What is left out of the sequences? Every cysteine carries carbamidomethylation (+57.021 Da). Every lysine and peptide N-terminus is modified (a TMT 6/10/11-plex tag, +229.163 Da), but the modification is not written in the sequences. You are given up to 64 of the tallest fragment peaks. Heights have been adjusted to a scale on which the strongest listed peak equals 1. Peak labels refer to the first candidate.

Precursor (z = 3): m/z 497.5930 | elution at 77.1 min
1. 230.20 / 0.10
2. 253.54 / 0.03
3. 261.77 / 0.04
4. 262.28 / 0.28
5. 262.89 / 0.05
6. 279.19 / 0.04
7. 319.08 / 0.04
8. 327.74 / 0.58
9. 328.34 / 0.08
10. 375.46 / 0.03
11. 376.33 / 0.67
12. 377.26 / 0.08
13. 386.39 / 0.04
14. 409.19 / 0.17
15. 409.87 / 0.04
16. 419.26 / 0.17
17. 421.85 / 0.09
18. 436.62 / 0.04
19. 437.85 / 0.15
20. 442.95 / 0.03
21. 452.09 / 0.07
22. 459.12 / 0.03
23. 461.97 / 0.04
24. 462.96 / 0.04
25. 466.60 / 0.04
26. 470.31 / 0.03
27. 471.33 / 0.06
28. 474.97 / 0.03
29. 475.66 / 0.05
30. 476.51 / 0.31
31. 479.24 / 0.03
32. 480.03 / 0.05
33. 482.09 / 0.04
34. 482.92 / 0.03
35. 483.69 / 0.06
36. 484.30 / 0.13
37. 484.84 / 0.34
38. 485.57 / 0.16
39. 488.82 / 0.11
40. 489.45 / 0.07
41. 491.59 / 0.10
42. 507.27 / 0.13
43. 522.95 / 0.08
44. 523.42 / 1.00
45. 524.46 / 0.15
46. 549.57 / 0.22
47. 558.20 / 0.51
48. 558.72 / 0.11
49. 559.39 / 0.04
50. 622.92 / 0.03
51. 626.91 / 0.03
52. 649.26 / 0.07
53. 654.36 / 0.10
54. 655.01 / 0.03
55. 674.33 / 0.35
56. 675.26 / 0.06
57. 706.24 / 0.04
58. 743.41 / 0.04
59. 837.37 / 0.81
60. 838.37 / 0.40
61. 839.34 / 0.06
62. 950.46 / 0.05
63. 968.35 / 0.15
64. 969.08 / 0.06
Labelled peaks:
262.28 y2++
327.74 y3++
376.33 y1
377.26 y1 M+1
409.19 y4++
419.26 b5++
484.84 b6++
491.59 p-H2O+++
523.42 y2
524.46 y2 M+1
558.20 b7++
654.36 y3
674.33 b4
675.26 b4 M+1
837.37 b5
838.37 b5 M+1
950.46 b6-H2O
968.35 b6
Candidates, best first:
1. DLTDYMM(+15.99)K: very strong
Modified residues: oxidation on M7 | Chemical formula: C59[13C]8H109N11[15N]2O20S2 | Error: +0.6 ppm | Explained intensity: 66% | Cleavages seen: 4 of 7 | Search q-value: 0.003 | Observed mass: 1489.757 Da | Order not fixed by the main ion series: D1-D4

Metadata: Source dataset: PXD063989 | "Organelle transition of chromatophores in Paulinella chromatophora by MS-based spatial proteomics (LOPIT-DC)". In terms of species, the sample is from Paulinella chromatophora. Experimental condition: material: cells; channels: 10 differential centrifugation fractions plus whole cell lysate. Peptides were generated by digestion with trypsin. Fragmentation was carried out by CID, with Orbitrap Fusion Lumos as the instrument. Fragment masses are of low resolution, good to about 0.5 m/z.